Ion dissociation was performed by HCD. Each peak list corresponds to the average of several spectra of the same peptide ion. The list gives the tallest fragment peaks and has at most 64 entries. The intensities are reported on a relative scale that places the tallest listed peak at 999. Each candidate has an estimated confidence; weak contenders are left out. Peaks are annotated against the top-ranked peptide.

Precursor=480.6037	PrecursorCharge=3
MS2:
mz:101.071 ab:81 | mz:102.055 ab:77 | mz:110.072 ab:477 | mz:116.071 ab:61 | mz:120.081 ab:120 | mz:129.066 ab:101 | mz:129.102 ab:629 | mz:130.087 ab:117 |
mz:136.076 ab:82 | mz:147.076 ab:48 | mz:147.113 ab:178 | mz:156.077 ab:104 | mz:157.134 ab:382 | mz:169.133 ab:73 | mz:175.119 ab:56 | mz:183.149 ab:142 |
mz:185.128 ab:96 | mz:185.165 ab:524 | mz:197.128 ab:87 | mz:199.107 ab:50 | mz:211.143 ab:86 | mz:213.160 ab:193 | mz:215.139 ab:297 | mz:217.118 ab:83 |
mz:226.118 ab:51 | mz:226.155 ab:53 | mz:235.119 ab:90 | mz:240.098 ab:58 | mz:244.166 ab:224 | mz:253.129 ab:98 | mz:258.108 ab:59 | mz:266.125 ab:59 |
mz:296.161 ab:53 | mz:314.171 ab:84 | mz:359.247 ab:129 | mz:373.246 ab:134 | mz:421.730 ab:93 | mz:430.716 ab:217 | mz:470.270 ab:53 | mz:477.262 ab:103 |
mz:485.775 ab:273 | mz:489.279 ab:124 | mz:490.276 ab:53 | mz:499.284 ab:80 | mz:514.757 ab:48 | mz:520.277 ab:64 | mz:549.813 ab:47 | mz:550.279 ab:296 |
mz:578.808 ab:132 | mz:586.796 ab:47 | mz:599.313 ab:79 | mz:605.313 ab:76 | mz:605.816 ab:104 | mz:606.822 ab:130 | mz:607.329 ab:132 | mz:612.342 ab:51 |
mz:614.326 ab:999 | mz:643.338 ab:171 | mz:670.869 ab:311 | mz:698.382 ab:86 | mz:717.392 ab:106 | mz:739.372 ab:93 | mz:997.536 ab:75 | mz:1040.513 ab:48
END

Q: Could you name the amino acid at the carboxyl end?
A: That is lysine (K).

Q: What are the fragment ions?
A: y1 +K (147.113), y4 +GRE (489.279), y6 +ID (717.392), y8++ +PR (485.775), y10++ +GE (578.808), y11++ +A (614.326), y12++ +L (670.869), b2 +VL (213.160), y1-H2O (129.102), y1-NH3 (130.087), y8-NH3++ (477.262), y11-NH3++ (605.816), a2 (185.165), int. AGE-H2O (240.098), int. AGE (258.108), Imm-E (102.055), y4 13C (490.276)

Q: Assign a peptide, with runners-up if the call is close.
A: VLAGEPRIDGREK [confident]

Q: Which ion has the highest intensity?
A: At m/z 614.326: y11++, corresponding to the last 11 residues (AGEPRIDGREK), charge 2+.

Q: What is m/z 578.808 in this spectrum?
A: The ion y10++ gives the peak at m/z 578.808; it corresponds to the last 10 residues (GEPRIDGREK), charge 2+.